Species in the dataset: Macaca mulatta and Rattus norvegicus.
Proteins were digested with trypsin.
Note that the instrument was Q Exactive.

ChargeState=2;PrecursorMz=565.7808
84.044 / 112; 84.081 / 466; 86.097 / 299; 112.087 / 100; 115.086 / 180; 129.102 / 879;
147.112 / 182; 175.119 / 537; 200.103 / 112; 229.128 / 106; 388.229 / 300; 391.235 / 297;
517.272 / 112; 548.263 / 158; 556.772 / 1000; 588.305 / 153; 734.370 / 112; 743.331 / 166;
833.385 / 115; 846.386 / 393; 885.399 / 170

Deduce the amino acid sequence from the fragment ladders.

The precursor sits at m/z 565.7808 with charge 2+, so the neutral mass is 1129.547 Da.

y series read C-terminus first; origin at water plus a proton (19.018):
y1 175.119: +156.101 = R
y(n) 388.229: +213.110 = a gap that could be G + R, or N + V
y(n) 517.272: +129.043 = E
y(n) 588.305: +71.033 = A
y(n) 846.386: +258.081 = tentatively E + E
From the last y ion to the whole peptide (MH+): 284.17 = a gap that could be Q + R

b series | from N-terminus | start H+ (1.007):
b(n) 743.331: +742.324 = a gap, left open
b(n) 885.399: +142.068 = tentatively A + A
Difference between MH+ less water and the last b ion: 227.14 = a gap that could be A + R, or K + V, or L/I + N, or Q + V

b 885.399 plus y 175.119 differs from the neutral mass plus two protons by 71.04 = A

From these steps alone: [gap 284.17][gap 258.081]AE[gap 142.068]AR.

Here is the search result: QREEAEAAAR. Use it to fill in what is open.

Gap 284.17 -> QR (284.160)
Gap 258.081 -> EE (258.085)
Gap 142.068 -> AA (142.074)
Total: 1129.548 Da calculated, 1129.547 Da from the precursor.

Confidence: 0.99
Fragment ions:
175.119 → y1
388.229 → y4
517.272 → y5
588.305 → y6
846.386 → y8
743.331 → b6
885.399 → b8
229.128 → y2-NH3
556.772 → p-H2O++
84.044 → imm(E-H2O)
112.087 → imm(R-NH3)